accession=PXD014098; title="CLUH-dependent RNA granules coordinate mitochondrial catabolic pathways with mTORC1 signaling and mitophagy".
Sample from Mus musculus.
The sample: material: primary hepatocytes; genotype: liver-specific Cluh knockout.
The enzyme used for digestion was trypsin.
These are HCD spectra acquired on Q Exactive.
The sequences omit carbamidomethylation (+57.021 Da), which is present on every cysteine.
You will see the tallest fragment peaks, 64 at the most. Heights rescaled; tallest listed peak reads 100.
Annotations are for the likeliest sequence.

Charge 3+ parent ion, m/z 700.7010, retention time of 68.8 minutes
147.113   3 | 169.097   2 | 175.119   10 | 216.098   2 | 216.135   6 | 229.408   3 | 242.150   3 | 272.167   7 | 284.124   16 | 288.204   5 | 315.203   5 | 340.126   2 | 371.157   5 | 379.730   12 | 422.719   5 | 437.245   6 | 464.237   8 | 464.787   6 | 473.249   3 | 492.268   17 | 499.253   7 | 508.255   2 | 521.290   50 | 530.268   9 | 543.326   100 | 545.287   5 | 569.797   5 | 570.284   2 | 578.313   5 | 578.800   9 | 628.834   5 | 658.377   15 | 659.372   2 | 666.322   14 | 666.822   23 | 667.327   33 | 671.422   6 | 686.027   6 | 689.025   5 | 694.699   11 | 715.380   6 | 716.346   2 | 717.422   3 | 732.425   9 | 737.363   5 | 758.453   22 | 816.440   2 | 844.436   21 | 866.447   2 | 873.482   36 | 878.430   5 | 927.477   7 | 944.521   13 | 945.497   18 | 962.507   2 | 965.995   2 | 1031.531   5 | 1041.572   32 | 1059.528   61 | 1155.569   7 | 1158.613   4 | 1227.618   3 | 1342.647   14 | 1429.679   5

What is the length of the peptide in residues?
20 amino acid residues.

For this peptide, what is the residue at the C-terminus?
Arginine, written R.

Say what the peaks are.
m/z 543.326: y5
m/z 1059.528: b10
m/z 521.290: y10(2+)
m/z 873.482: y8
m/z 1041.572: y10
m/z 758.453: y7
m/z 844.436: b8
m/z 284.124: int. PAD
m/z 658.377: b6
m/z 1342.647: b13
m/z 944.521: y9
m/z 379.730: y7(2+)
m/z 694.699: p-H2O(3+)
m/z 175.119: y1
m/z 530.268: b10(2+)
m/z 578.800: b11(2+)
m/z 464.237: b9-H2O(2+)
m/z 499.253: int. PADSK
m/z 927.477: b9-H2O
m/z 272.167: y5(2+)
m/z 216.135: int. SK
m/z 671.422: y6
m/z 437.245: y8(2+)
m/z 578.313: y11(2+)
m/z 1429.679: b14
m/z 422.719: b8(2+)
m/z 628.834: y12(2+)
m/z 371.157: int. PADS
m/z 545.287: b5
m/z 1031.531: a10
m/z 288.204: y2
m/z 1227.618: b12
m/z 473.249: b9(2+)
m/z 816.440: a8
m/z 570.284: b11-NH3(2+)
m/z 216.098: int. TN
m/z 962.507: y18-H2O(2+)
m/z 169.097: int. PA

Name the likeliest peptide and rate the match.
1. TGRVMLGETNPADSKPGTIR - 99%

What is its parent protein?
Nucleoside diphosphate kinase A (Nme1, P15532), residues 86 to 105; it is shared, with other genes numbering 3.

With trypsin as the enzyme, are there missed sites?
Missed sites: 1, after R3.

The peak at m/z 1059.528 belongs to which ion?
The peak at m/z 1059.528 is the ion b10, which here means the first 10 residues (TGRVMLGETN), charge 1+.